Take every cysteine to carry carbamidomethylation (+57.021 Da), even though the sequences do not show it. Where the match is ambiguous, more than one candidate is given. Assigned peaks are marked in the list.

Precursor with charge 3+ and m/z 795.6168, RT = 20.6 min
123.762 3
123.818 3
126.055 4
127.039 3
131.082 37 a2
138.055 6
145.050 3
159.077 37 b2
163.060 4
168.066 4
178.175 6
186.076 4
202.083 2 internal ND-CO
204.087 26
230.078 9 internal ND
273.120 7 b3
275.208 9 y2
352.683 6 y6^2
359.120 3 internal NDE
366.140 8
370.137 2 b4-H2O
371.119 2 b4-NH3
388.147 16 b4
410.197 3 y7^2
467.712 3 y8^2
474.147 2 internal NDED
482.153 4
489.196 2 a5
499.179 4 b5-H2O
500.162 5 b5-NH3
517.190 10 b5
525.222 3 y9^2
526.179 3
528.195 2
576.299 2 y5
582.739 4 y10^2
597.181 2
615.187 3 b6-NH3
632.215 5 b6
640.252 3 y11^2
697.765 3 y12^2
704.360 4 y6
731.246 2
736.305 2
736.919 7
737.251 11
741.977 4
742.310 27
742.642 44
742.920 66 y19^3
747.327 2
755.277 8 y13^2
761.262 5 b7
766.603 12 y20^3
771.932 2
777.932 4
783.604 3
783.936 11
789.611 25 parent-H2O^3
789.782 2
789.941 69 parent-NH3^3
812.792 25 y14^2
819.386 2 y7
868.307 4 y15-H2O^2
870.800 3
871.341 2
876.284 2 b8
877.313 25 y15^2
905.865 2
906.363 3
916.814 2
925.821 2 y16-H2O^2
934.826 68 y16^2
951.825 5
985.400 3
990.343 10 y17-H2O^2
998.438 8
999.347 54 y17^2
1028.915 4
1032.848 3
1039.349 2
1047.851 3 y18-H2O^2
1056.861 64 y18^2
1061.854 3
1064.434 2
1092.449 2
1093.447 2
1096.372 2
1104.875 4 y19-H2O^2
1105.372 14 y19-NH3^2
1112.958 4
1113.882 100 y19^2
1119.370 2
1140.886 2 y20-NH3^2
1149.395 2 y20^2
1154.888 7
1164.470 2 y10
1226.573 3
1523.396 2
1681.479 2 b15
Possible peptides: {"SANDEDEDDDDDDDDQGEDKK": "very high"}
Error: +5.0 ppm; Backbone bonds with an ion: 17 of 20; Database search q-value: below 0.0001; Protein match: Family with sequence similarity 171, member A1 (Fam171a1, A2ATK9); Protein positions: 855-875; Organism: Mus musculus; Stretches of unproven order: G17-D19

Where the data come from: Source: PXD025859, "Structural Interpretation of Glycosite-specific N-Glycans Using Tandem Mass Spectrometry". The digest was prepared with trypsin. The mass spectrometer used was Orbitrap Fusion Lumos, with HCD as the fragmentation method.